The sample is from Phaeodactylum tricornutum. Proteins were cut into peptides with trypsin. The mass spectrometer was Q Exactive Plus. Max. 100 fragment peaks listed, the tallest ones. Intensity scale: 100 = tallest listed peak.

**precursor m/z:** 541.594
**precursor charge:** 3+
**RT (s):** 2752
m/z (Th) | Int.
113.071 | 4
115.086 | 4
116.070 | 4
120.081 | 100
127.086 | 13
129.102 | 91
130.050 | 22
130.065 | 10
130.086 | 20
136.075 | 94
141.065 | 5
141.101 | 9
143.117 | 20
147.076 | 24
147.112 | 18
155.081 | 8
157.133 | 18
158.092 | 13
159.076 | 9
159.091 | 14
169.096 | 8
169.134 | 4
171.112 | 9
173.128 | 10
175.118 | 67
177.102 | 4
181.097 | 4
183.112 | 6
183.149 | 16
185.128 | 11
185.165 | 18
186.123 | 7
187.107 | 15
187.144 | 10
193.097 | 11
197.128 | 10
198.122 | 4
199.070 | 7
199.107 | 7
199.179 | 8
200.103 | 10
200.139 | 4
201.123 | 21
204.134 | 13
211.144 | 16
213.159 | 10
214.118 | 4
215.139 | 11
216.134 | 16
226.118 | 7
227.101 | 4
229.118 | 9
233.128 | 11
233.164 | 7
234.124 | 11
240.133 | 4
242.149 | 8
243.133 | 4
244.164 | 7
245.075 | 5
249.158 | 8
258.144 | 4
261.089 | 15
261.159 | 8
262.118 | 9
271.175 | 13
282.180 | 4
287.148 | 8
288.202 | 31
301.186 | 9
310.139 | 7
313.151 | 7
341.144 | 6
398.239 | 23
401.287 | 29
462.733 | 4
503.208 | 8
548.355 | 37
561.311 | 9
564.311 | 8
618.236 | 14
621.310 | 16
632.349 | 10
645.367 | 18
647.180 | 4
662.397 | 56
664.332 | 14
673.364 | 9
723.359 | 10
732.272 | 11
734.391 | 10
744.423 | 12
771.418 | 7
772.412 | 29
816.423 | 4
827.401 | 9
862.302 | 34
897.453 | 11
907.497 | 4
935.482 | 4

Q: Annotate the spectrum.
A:
- 175.118: y1
- 288.202: y2
- 401.287: y3
- 548.355: y4
- 662.397: y5
- 216.134: b2
- 503.208: b5
- 618.236: b6
- 862.302: b8
- 158.092: y1-NH3
- 271.175: y2-NH3
- 645.367: y5-NH3
- 198.122: b2-H2O
- 199.107: b2-NH3
- 313.151: b3-H2O
- 120.081: imm F

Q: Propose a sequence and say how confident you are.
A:
#1 SKDGDDEDVNFLLR - 99%

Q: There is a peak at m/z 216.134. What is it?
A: The peak at m/z 216.134 belongs to b2, i.e. the first 2 residues (SK), charge 1+.